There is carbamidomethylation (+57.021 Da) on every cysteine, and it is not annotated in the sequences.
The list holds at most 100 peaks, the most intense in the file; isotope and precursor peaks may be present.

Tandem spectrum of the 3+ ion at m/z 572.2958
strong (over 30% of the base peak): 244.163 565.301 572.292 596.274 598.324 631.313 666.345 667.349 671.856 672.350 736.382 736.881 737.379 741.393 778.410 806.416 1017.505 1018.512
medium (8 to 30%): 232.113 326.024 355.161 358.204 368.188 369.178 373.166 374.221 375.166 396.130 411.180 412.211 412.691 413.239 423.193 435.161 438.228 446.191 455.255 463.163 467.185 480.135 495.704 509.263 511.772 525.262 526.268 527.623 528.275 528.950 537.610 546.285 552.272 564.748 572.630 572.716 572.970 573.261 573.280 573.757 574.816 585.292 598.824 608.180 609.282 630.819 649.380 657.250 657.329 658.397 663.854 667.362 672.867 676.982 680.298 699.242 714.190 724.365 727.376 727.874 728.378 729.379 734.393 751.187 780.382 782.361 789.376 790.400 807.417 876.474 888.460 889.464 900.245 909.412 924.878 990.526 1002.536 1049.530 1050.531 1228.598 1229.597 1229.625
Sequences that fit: {"DKEFYRPIPNPNPK": "90%"}
Modified residues: none | Elemental formula: C79H119N21O22 | Calculated monoisotopic mass: 1713.8839 Da | Mass error: -10.6 ppm | Matched intensity: 39% | Bonds covered: 8 of 13 | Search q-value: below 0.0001 | Precursor neutral mass: 1713.866 Da
Assigned peaks:
mz,ion
244.163,y2
355.161,b3-H2O
358.204,y3
373.166,b3
423.193,internal-PNPN
438.228,y4-NH3
455.255,y4
525.262,b8++
552.272,y5-NH3
572.292,precursor+++
572.630,precursor+++ isotope
572.970,precursor+++ 2nd isotope
596.274,internal-EFYR
598.324,y10++
598.824,y10++ isotope
630.819,b10++
666.345,y6
667.349,y6 isotope
671.856,y11++
727.376,y12-H2O++
727.874,y12-H2O++ isotope
736.382,y12++
736.881,y12++ isotope
737.379,y12++ 2nd isotope
876.474,y8
1049.530,b8
1050.531,b8 isotope

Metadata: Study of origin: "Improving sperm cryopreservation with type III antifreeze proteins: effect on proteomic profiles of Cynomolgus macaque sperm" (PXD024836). Experimental condition: organism: Macaca fascicularis; material: sperm. Digestion of the proteins employed trypsin. Run on timsTOF Pro.